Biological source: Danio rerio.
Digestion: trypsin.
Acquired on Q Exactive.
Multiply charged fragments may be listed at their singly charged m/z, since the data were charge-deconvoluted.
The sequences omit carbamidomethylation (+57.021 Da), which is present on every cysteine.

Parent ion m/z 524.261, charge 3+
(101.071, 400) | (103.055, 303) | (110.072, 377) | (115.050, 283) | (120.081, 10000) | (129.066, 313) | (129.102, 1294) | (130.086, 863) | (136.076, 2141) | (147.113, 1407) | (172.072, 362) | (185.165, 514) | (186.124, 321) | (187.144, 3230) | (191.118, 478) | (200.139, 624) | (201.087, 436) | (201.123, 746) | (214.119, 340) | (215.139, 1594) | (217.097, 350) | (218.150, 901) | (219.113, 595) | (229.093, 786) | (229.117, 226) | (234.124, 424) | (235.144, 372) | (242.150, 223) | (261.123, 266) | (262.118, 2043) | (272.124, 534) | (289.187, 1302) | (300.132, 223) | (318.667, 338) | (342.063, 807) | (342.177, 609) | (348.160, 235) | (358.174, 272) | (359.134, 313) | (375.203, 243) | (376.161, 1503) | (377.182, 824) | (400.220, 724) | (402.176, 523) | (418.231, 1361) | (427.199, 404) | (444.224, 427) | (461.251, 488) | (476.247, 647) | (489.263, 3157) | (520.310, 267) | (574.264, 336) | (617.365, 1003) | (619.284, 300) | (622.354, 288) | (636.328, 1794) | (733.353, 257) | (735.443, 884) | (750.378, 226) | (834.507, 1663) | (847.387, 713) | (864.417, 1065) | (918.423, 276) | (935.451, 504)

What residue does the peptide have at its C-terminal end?
Lysine, written K.

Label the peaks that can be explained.
y1 +K 147.11
y2 +A 218.15
y3 +A 289.19
y4 +E 418.23
y5 +A 489.26
y6 +F 636.33
y6²⁺ 318.67
y7 +N 750.38
y9 +GG 864.42
b2 +FN 262.12
b3 +N 376.16
y1-H2O 129.10
y1-NH3 130.09
y2-H2O 200.14
y2-NH3 201.12
y4-H2O 400.22
y7-NH3 733.35
y9-NH3 847.39
b3-NH3 359.13
b5-NH3 619.28
a2 234.12
int. AG-CO 101.07
int. GG 115.05
int. AG 129.07
int. GN 172.07
int. FA-CO 191.12
int. AE 201.09
int. FA 219.11
int. NN 229.09
int. AEA 272.12
int. AGGN 300.13
int. NNL 342.18
int. NLF 375.20
immonium F 120.08

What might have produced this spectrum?
FNNLFAGGNFAEAAK
Assignment confidence: very high

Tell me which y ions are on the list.
y1, y2, y3, y4, y5, y6, y7 and y9.

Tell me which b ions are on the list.
b2 and b3.

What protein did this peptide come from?
Clathrin heavy chain (cltca, A0A286YAZ4), residues 368 to 382.

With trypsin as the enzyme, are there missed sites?
No.